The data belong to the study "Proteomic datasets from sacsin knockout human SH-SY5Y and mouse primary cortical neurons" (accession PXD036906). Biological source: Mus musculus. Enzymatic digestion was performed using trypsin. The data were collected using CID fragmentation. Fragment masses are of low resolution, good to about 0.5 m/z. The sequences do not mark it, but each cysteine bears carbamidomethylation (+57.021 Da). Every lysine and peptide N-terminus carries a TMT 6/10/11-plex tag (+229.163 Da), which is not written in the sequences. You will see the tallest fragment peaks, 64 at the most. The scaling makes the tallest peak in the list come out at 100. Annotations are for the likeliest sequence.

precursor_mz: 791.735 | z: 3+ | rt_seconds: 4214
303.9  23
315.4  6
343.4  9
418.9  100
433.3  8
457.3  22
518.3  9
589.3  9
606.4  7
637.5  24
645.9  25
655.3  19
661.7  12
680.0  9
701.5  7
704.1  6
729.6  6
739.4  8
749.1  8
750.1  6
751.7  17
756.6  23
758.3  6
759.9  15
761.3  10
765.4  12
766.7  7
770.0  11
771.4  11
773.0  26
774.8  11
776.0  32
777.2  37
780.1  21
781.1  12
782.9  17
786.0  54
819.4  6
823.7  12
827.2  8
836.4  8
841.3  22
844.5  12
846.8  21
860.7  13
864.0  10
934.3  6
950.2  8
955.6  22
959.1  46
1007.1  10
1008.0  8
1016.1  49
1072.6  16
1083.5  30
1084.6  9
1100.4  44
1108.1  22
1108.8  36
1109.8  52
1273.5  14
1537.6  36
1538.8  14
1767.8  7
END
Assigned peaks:
y5 2+ 303.9
b1 343.4
y7 2+ 418.9
b2 457.3
y4-NH3 518.3
y5-NH3 589.3
y5 606.4
y11 2+ 645.9
b4 655.3
y13 2+ 766.7
prec-H2O 3+ 786.0
y7-NH3 819.4
y7 836.4
b5 841.3
y8-NH3 934.3
b6 955.6
y16 2+ 959.1
y17-H2O 2+ 1007.1
y17 2+ 1016.1
b7 1083.5
b7 isotope 1084.6
b17 2+ 1100.4
y11-NH3 1273.5
b11 1537.6
b11 isotope 1538.8
b13 1767.8
Rank 1: LNPTWNQPNQDTEAGFRR, 0.99
PTMs: only the fixed ones; Chemical formula: C100[13C]4H158N31[15N]O32; Theoretical neutral mass: 2372.1824 Da; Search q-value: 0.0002; Protein match: MYG1 exonuclease (Myg1, Q9JK81); Protein positions: 201-218; Taxon: Mus musculus; Residues whose order the peaks leave open: P3-T4, P8-D11, T12-E13, A14-R17